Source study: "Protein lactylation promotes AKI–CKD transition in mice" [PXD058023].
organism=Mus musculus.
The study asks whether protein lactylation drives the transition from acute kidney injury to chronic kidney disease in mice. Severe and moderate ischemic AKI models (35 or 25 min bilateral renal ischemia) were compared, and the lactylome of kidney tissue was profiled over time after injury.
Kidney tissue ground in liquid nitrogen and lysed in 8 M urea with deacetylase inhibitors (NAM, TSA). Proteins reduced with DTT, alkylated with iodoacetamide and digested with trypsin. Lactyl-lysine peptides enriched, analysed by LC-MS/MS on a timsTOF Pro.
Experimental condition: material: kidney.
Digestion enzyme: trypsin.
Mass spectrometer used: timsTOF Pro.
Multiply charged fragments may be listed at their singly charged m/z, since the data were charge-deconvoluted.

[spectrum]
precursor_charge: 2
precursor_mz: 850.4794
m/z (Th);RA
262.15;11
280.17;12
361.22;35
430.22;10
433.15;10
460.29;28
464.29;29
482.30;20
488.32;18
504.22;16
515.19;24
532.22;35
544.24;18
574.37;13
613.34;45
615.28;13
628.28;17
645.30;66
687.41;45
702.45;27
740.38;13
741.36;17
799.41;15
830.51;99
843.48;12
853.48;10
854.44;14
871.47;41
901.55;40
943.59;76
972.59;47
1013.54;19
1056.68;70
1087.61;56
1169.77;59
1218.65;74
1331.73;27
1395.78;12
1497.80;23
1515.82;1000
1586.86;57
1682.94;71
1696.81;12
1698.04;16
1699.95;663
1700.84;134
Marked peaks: {"y13": 1515.82, "prec": 1699.95, "y10": 1218.65, "y14": 1586.86, "y9": 1087.61, "y8": 972.59, "y6": 687.41, "b6": 613.34, "y7": 901.55, "y3": 361.22, "b5-H2O": 464.29, "y4": 460.29, "y11": 1331.73, "y13-H2O": 1497.80, "b5": 482.30, "b9": 1013.54, "b8": 799.41, "internal PSLMDA": 615.28, "y2": 262.15}
Candidates:
#1 LAPSLMDAK(+86.04)NLVVSR (probable, 90%)
Modifications: hydroxyisobutyrylation on K9 | Monoisotopic mass: 1698.9338 Da | Share of listed intensity explained: 71% | Backbone bonds with an ion: 11 of 14 | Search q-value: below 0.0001 | Precursor neutral mass: 1698.944 Da | Order taken from the database: P3-S4, N10-L11, S14-R15